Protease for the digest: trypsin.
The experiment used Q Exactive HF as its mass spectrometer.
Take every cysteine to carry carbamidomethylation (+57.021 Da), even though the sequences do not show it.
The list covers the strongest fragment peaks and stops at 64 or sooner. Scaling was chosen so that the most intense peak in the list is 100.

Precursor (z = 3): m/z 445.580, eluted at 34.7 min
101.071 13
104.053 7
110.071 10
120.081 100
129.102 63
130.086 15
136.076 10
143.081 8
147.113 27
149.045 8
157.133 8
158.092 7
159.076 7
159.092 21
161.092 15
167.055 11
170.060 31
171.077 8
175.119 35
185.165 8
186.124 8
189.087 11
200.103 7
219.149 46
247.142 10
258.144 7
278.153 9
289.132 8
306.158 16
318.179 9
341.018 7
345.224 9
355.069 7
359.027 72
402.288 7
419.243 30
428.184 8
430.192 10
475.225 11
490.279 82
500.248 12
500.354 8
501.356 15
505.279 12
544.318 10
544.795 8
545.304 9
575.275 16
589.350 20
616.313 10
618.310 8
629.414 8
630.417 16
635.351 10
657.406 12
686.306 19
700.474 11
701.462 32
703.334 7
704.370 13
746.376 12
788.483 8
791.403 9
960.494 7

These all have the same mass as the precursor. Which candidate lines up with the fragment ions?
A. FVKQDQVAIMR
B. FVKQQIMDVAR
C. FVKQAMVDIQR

FVKQDQVAIMR, option A. How many b and y ions does each candidate match? 9 for A, 6 for B and 4 for C.

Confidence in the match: 99%
Fragment matches: 101.071 = imm. Q | 104.053 = imm. M | 120.081 = imm. F | 158.092 = y1-NH3+ | 175.119 = y1+ | 219.149 = a2+ | 247.142 = b2+ | 289.132 = y2-NH3+ | 306.158 = y2+ | 419.243 = y3+ | 490.279 = y4+ | 500.248 = internal KQDQ | 544.795 = y9++ | 589.350 = y5+ | 746.376 = b6+ | 960.494 = y8+